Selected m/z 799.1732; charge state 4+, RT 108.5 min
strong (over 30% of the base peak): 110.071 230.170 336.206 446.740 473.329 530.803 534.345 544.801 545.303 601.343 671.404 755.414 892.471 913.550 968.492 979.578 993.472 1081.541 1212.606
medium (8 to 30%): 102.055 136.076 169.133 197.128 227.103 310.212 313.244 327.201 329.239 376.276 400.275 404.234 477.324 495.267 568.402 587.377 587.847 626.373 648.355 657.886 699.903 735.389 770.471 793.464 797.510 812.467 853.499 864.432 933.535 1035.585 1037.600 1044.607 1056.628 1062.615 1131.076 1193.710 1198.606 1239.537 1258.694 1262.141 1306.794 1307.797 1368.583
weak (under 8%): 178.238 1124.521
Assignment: [TMT6plex]-SSPFSEEMDEPLK[TMT6plex]PEVYVHGTK[TMT6plex]
Confidence: 0.99
PTMs: a TMT 6/10/11-plex tag on the N-terminus, a TMT 6/10/11-plex tag on K13 and a TMT 6/10/11-plex tag on K22
Calculated mass: 3192.6622 Da
Mass error: +0.5 ppm
Matched intensity: 51%
Cleavages seen: 16 of 21
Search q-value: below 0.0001
Species: Felis catus
Neutral mass: 3192.664 Da
Order not shown by the fragments: S1-S2, P3-F4, P11-K13, P14-E15
Explained peaks: 534.345 y3; 671.404 y4; 968.492 b13²⁺; 110.071 imm(H); 230.170 cleaved tag; 1212.606 b17²⁺; 993.472 b7; 913.550 y12²⁺; 336.206 y4²⁺; 1081.541 b15²⁺; 1239.537 b9; 648.355 b4; 735.389 b5; 376.276 y1; 864.432 b6; 1258.694 y9; 404.234 b2; 1368.583 b10; 477.324 y2; 568.402 internal PLK[TMT6plex]; 1131.076 b16²⁺; 770.471 y5; 1262.141 b18²⁺; 933.535 y6; 1035.585 y14²⁺; 227.103 internal EP; 136.076 imm(Y); 327.201 y4-H2O²⁺; 102.055 imm(E); 1124.521 b8

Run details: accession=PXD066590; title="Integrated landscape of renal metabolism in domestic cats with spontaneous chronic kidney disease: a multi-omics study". Species sampled: Felis catus. Sample conditions: material: kidney medulla. Cleaved with trypsin. Analysis was carried out on Orbitrap Fusion Lumos.